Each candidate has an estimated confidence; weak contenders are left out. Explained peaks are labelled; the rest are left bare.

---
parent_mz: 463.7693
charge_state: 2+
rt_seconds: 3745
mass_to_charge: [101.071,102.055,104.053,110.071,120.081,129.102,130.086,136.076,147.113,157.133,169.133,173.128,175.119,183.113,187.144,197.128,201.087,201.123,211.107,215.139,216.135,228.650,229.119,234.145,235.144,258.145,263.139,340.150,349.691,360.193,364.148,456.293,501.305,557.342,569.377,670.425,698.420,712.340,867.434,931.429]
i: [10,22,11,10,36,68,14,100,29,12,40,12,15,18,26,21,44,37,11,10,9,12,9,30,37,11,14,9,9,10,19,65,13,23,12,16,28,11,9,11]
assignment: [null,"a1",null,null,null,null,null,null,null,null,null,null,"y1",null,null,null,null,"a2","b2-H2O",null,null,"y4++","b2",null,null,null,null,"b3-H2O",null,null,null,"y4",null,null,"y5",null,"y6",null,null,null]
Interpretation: EVELPIAR
How sure: secure
Calculated mass: 925.5233 Da; Error: +0.8 ppm; Explained intensity: 24%; Backbone bonds with an ion: 4 of 7; Precursor neutral mass: 925.524 Da; Residues the ladder does not order: E1-V2, P5-A7

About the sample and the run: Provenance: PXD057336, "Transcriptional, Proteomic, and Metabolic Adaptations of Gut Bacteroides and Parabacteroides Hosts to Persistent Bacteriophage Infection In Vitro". Proteolysis was carried out with trypsin. Acquired on Orbitrap Exploris 480 with HCD.